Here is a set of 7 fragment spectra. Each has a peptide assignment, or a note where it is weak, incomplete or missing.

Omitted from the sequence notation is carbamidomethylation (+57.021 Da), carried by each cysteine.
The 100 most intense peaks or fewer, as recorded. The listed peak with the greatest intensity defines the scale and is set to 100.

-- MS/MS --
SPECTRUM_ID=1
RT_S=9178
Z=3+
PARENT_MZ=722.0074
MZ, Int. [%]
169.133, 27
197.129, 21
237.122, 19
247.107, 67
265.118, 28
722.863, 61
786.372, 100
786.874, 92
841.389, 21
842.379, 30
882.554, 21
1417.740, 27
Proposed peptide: YTMPVPCFNVINGGSHAGNK picked at isotope +1 - 60%; else something else - 40%
Annotated peaks:
169.13 → PV-CO internal
197.13 → PV internal
237.12 → a2
247.11 → b2-H2O
265.12 → b2
786.37 → y15 2+
786.87 → y15 2+ isotope
841.39 → y9

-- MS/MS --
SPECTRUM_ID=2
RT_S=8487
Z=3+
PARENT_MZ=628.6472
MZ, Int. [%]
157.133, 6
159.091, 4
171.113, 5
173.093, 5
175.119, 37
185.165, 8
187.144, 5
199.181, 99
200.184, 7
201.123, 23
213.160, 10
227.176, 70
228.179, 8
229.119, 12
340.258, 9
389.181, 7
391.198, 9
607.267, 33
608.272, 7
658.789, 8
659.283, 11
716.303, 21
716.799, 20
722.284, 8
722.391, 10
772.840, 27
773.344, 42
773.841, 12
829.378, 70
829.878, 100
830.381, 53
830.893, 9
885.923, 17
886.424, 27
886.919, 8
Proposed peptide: ILLLDEATSALDSESER + a sodium ion in place of a proton (+21.982 Da) (site open) - 90%
Annotated peaks:
173.09 → AT internal
175.12 → y1
199.18 → a2
200.18 → a2 isotope
201.12 → LD-CO internal
227.18 → b2
228.18 → b2 isotope
229.12 → LD internal
340.26 → b3
391.20 → y3
607.27 → y5
608.27 → y5 isotope
658.79 → y12 2+
716.30 → y13 2+
716.80 → y13 2+ isotope
722.28 → y6
772.84 → y14 2+
773.34 → y14 2+ isotope
773.84 → y14 2+ 2nd isotope
829.38 → y15 2+
829.88 → y15 2+ isotope
830.38 → y15 2+ 2nd isotope
885.92 → y16 2+
886.42 → y16 2+ isotope
886.92 → y16 2+ 2nd isotope

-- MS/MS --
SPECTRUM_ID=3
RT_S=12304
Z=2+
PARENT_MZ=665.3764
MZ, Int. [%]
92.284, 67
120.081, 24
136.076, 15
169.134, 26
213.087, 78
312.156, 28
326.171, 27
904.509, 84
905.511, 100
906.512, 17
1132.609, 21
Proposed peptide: VPDIPFQMLLR picked at isotope +1 - 85%; else something else - 15%
Annotated peaks:
120.08 → imm(F)
169.13 → a2
312.16 → b3
326.17 → PDI internal
904.51 → y7
905.51 → y7 isotope
906.51 → y7 2nd isotope
1132.61 → y9

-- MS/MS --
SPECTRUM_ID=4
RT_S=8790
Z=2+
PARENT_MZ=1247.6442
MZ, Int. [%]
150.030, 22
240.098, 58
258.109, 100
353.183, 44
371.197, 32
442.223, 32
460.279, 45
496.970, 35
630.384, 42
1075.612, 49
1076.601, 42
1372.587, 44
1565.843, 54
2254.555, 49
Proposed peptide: EQLVDTNGAGDAFVGGFLAGLLAEK picked at isotope +2 - 55%; else EQLVDTN(deam)GAGDAFVGGFLAGLLAEK picked at isotope +1 - 5%; else something else - 40%
A deamidated peptide is hard to tell from a heavier isotope of the unmodified one.
Annotated peaks (best match):
240.10 → b2-H2O
258.11 → b2
353.18 → b3-H2O
371.20 → b3
460.28 → y4
630.38 → y6
1075.61 → y11

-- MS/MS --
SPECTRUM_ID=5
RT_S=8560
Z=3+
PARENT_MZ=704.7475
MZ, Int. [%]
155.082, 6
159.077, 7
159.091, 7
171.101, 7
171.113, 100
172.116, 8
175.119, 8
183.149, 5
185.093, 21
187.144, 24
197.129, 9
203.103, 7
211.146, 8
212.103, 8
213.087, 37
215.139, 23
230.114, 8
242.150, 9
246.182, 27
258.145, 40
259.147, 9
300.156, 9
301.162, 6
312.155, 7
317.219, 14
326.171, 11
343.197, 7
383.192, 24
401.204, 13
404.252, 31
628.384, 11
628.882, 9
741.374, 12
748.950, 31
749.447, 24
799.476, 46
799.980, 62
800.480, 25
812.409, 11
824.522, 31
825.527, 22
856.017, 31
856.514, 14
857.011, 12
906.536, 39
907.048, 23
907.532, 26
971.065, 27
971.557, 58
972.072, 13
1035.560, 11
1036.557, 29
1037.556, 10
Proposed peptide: AVETLTGALFQRPPLISAVK picked at isotope +1 - 99%
Annotated peaks:
159.08 → TG internal
171.11 → b2
172.12 → b2 isotope
183.15 → PL-CO internal
187.14 → TL-CO internal
197.13 → TL-H2O internal
211.15 → PL internal
212.10 → TGA-H2O internal
215.14 → TL internal
230.11 → TGA internal
242.15 → GAL internal
246.18 → y2
258.15 → SAV internal
259.15 → SAV internal isotope
300.16 → b3
317.22 → y3
343.20 → LTGA internal
383.19 → b4-H2O
401.20 → b4
404.25 → y4
628.38 → y11 2+
628.88 → y11 2+ isotope
748.95 → y14 2+
749.45 → y14 2+ isotope
799.48 → y15 2+
799.98 → y15 2+ isotope
800.48 → y15 2+ 2nd isotope
824.52 → y8
825.53 → y8 isotope
856.02 → y16 2+
856.51 → y16 2+ isotope
857.01 → y16 2+ 2nd isotope
906.54 → y17 2+
971.07 → y18 2+

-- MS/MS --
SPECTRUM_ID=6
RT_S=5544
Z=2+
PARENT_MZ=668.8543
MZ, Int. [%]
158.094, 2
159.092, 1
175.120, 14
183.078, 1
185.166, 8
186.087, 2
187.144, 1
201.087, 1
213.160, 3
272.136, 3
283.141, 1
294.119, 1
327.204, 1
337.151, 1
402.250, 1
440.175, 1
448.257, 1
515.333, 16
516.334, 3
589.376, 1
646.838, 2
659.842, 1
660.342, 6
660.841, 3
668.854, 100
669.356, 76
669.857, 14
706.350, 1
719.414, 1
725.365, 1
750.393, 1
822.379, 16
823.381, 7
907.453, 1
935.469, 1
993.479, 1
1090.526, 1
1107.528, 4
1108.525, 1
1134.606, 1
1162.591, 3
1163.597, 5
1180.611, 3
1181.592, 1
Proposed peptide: VINTWADIINR with a sodium ion in place of a proton (+21.982 Da) (unlocalised) - 90%
Annotated peaks:
158.09 → y1-NH3
159.09 → imm(W)
175.12 → y1
185.17 → a2
213.16 → b2
272.14 → y2-NH3
327.20 → b3
402.25 → y3
515.33 → y4
516.33 → y4 isotope
660.34 → precursor-NH3 2+
660.84 → precursor-NH3 2+ isotope
668.85 → precursor 2+
669.36 → precursor 2+ isotope
669.86 → precursor 2+ 2nd isotope
706.35 → y6-NH3
822.38 → b7
823.38 → b7 isotope
935.47 → b8
993.48 → y8-NH3
1107.53 → y9-NH3
1108.53 → y9-NH3 isotope
1162.59 → b10

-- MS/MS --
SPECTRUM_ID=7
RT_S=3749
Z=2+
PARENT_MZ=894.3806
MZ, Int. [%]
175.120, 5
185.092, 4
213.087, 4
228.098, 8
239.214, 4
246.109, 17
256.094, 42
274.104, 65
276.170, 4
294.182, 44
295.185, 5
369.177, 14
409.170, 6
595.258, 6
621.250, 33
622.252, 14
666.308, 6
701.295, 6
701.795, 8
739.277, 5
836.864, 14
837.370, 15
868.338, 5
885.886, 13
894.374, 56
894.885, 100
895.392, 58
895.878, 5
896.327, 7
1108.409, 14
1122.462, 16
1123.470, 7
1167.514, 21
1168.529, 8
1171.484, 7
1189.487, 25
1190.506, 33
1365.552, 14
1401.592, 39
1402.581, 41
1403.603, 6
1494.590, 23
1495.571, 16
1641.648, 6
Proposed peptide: DGTLPDPTSTDNEEFK plus a sodium ion in place of a proton (+21.982 Da), site not determined - 90%
Annotated peaks:
246.11 → a3
256.09 → b3-H2O
274.10 → b3
276.17 → y2-H2O
294.18 → y2
295.19 → y2 isotope
369.18 → b4-H2O
621.25 → b6
622.25 → b6 isotope
666.31 → y5
701.30 → y12 2+
701.80 → y12 2+ isotope
836.86 → y15 2+
837.37 → y15 2+ isotope
885.89 → precursor-NH3 2+
1122.46 → b11
1123.47 → b11 isotope
1167.51 → y10
1365.55 → b13
1401.59 → y12
1494.59 → b14
1641.65 → b15

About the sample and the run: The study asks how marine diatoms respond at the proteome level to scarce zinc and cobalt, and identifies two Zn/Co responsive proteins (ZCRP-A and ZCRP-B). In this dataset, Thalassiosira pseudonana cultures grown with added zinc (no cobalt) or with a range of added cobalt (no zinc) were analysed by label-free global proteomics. Log-phase biomass pooled from duplicate cultures; SDS/HEPES lysis, DTT/iodoacetamide, magnetic bead (SP3-like) cleanup, overnight trypsin digestion; reverse-phase LC-MS/MS on a Q Exactive, technical triplicate injections, spectral counting. Proteins were digested with trypsin. The spectra were recorded on Q Exactive.